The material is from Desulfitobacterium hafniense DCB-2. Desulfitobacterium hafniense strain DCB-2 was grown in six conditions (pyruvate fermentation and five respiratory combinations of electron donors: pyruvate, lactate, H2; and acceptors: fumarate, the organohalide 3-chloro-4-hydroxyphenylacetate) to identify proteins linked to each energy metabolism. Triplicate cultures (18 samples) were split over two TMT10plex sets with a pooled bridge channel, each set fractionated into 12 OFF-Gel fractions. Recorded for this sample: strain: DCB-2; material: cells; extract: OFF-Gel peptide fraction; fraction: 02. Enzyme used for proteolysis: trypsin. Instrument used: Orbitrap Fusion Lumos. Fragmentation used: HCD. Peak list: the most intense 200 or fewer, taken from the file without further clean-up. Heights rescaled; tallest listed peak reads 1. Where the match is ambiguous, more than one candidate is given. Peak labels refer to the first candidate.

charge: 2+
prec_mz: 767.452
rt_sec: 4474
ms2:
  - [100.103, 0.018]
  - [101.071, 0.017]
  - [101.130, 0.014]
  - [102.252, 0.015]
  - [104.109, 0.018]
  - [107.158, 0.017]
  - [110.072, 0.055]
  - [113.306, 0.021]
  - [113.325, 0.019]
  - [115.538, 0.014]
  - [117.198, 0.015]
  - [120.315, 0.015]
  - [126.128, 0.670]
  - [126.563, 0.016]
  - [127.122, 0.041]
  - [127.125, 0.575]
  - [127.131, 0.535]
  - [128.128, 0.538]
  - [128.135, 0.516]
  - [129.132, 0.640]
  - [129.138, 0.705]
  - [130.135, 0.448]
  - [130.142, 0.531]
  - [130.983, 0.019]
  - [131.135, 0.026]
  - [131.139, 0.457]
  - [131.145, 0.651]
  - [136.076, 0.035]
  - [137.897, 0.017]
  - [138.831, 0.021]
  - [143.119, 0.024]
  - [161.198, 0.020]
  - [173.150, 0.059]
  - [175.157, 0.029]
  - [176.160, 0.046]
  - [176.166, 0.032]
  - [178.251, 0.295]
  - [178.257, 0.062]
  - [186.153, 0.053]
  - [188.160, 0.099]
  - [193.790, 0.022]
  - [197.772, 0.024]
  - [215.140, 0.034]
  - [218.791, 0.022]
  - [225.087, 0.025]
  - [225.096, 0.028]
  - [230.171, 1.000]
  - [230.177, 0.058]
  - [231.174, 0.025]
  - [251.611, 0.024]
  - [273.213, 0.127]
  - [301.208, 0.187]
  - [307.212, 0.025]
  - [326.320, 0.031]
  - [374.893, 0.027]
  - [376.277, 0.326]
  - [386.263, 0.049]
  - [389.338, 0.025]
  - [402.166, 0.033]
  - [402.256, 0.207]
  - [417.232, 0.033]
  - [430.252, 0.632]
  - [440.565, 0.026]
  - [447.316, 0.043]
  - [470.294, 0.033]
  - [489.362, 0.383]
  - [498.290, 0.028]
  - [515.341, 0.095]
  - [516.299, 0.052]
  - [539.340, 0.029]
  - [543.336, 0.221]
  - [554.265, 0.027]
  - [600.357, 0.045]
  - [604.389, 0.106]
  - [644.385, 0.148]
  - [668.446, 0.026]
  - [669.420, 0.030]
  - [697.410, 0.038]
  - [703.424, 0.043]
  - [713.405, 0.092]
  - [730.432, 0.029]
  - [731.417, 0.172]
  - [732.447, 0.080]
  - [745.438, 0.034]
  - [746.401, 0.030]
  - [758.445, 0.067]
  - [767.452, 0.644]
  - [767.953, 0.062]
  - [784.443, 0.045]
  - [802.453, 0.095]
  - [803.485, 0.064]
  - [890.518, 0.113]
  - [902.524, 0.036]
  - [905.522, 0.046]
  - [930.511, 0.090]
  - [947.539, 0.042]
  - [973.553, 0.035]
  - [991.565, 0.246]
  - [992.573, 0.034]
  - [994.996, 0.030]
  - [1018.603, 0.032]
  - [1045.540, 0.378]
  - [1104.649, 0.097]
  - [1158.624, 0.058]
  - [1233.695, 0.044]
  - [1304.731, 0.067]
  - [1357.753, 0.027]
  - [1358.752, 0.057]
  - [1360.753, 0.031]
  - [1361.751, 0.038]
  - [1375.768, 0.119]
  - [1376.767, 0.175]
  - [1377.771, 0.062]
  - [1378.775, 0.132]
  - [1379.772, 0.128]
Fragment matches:
m/z 376.277: y1
m/z 489.362: y2
m/z 604.389: y3
m/z 732.447: y4
m/z 803.485: y5
m/z 890.518: y6
m/z 991.565: y7
m/z 1104.649: y8
m/z 1233.695: y9
m/z 301.208: b1
m/z 430.252: b2
m/z 543.336: b3
m/z 644.385: b4
m/z 731.417: b5
m/z 802.453: b6
m/z 930.511: b7
m/z 1045.540: b8
m/z 1158.624: b9
m/z 973.553: y7-H2O
m/z 713.405: b5-H2O
m/z 784.443: b6-H2O
m/z 273.213: a1
m/z 402.256: a2
m/z 515.341: a3
m/z 703.424: a5
m/z 758.445: parent-H2O++
m/z 767.452: parent++
m/z 215.140: int IT
m/z 402.166: int SAQD
m/z 101.071: imm(Q)
m/z 230.171: tag ion
m/z 126.128: reporter ion
m/z 127.122: reporter ion
m/z 127.125: reporter ion
m/z 127.131: reporter ion
m/z 128.128: reporter ion
m/z 128.135: reporter ion
m/z 129.132: reporter ion
m/z 129.138: reporter ion
m/z 130.135: reporter ion
m/z 130.142: reporter ion
m/z 131.135: reporter ion
m/z 131.139: reporter ion
m/z 131.145: reporter ion
m/z 231.174: tag ion iso1
m/z 767.953: parent++ iso1
m/z 992.573: y7 iso1
Possible identities:
#1 [TMT6plex]-AEITSAQDLK[TMT6plex] 0.99
Modified residues: a TMT 6/10/11-plex tag on the N-terminus and a TMT 6/10/11-plex tag on K10
Molecular formula: C61[13C]8H118N14[15N]2O22
Monoisotopic mass: 1532.8816 Da
Intensity explained: 81%
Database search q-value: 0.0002
Protein match: TRAP dicarboxylate transporter-DctP subunit (Dhaf_1241, B8G183)
Location: 287-296
Taxon: Desulfitobacterium hafniense
Measured neutral mass: 1532.889 Da
Stretches of unproven order: none